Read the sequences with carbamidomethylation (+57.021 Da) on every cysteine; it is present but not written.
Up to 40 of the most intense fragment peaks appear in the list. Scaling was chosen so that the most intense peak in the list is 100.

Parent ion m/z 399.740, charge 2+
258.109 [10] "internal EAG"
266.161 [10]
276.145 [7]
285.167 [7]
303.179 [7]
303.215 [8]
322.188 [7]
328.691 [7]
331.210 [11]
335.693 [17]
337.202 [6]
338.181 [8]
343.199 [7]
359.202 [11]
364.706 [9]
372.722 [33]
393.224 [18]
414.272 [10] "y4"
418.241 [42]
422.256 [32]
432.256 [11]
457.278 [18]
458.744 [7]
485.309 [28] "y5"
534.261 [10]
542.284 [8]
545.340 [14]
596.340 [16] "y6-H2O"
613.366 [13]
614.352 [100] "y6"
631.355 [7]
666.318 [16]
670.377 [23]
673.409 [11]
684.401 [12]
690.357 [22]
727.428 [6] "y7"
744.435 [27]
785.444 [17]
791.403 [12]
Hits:
1) AIEAGLPK, 98%
Chemical formula: C36H63N9O11 | Bonds covered: 4 of 7 | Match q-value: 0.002 | Protein's organism: Myxococcus xanthus | Observed mass: 797.465 Da | Residues whose order the peaks leave open: G5-K8

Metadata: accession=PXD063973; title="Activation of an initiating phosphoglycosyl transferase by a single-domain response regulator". The sample was sourced from Myxococcus xanthus DK 1622. Sample conditions: strain: DK1622 background; material: cells. Enzyme: trypsin. Instrument: Orbitrap Exploris 480, HCD.